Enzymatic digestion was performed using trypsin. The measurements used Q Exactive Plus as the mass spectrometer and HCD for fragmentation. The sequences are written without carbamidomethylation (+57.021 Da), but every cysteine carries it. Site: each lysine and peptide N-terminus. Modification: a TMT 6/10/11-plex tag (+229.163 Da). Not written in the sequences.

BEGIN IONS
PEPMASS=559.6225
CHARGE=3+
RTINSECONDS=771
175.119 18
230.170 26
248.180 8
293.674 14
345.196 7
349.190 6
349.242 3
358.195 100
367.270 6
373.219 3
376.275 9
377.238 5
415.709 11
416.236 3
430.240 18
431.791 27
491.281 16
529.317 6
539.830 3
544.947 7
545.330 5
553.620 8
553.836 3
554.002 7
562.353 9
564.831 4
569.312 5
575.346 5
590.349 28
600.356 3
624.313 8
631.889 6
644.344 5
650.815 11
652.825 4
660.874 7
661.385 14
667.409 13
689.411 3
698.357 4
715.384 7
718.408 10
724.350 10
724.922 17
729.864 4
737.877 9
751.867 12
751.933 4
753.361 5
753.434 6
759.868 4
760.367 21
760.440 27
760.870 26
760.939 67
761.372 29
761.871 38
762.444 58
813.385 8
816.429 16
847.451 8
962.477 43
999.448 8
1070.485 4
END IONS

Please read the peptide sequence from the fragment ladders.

Precursor m/z 559.6225, charge 3+, neutral mass 1675.846 Da.

Starting from water plus a proton (19.018), the y series reads from the C-terminus:
y1 175.119: +156.101 = R
y3 373.219: +198.100 = perhaps P + T (order unknown)
y4 430.240: +57.021 = G
y6 715.384: +285.144 = perhaps E + R, or V + W (order unknown)
Mass difference, last y ion to MH+: 961.47 = an unassigned stretch

b series read N-terminus first; origin at a proton (1.007):
b1 377.238: +376.231 = F with the terminal +229.16
b 491.281: +114.043 = a gap consistent with N, or G + G
b 590.349: +99.068 = V
b 661.385: +71.036 = A
b 718.408: +57.023 = G
b 847.451: +129.043 = E
b 962.477: +115.026 = D

That gives F[114.043]VAGED[285.144]G[198.100]R; these steps do not settle the rest.

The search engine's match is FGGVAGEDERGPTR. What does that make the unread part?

Gap 114.043 -> GG (114.043)
Gap 285.144 -> ER (285.144)
Gap 198.100 -> PT (198.100)
Calculated mass 1675.848 Da; observed 1675.846 Da.

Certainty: 0.99
Peak labels: {"175.119": "y1+", "373.219": "y3+", "430.240": "y4+", "293.674": "y5++", "715.384": "y6+", "358.195": "y6++", "415.709": "y7++", "650.815": "y13++", "377.238": "b1+", "491.281": "b3+", "590.349": "b4+", "661.385": "b5+", "718.408": "b6+", "847.451": "b7+", "962.477": "b8+", "624.313": "b10++", "652.825": "b11++", "751.867": "b13++", "569.312": "y5-NH3+", "698.357": "y6-NH3+", "349.190": "y6-H2O++", "813.385": "y7-NH3+", "999.448": "y9-NH3+", "1070.485": "y10-NH3+", "349.242": "a1+", "562.353": "a4+", "553.620": "p-H2O+++", "230.170": "tag ion"}